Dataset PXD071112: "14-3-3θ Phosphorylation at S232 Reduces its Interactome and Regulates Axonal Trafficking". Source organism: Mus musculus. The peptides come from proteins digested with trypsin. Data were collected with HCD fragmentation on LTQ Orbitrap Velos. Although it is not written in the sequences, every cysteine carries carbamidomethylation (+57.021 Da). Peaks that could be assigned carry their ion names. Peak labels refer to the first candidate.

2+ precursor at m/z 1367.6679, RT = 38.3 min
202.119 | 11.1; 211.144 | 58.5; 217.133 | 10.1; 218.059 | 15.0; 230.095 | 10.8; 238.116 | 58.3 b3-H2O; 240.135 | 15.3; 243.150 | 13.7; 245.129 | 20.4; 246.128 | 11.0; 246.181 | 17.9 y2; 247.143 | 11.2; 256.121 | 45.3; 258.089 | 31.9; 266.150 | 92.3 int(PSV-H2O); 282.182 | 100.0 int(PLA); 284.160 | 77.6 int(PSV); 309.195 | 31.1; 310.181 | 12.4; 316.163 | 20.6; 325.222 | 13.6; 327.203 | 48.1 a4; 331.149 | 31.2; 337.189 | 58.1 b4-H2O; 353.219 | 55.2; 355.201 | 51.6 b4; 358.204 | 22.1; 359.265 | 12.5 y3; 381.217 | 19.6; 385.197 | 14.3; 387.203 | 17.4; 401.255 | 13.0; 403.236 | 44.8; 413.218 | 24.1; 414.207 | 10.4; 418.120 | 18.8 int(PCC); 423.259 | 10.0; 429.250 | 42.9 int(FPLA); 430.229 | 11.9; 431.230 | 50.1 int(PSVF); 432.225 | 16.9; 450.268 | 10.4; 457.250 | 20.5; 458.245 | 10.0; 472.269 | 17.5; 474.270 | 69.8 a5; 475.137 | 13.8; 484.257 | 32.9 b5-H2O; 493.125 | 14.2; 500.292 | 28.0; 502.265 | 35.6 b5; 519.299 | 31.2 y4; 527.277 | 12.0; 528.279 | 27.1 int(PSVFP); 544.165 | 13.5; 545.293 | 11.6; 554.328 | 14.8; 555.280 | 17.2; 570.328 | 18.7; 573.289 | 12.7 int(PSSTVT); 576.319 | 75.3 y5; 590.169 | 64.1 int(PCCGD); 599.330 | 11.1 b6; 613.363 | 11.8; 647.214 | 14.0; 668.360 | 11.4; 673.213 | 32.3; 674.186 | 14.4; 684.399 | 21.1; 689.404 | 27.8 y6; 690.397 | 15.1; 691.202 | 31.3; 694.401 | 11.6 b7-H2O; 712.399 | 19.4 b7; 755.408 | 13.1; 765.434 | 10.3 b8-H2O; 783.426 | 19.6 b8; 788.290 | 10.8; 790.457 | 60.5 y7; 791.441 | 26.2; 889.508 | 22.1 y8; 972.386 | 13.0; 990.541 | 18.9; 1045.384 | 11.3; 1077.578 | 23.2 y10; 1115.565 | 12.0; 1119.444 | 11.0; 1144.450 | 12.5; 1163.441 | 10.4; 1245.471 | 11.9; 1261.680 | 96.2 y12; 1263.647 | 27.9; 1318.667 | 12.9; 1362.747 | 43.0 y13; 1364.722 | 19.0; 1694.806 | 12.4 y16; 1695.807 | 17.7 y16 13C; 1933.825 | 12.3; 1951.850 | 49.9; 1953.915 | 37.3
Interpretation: APSVFPLAPCCGDTPSSTVTLGCLVK
Match probability: 99%
Modified residues: only the fixed ones
Elemental formula: C118H192N30O38S3
Monoisotopic mass: 2733.3176 Da
Mass error: +1.3 ppm
Explained intensity: 51%
Cleavages seen: 16 of 25
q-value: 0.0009
Measured neutral mass: 2733.321 Da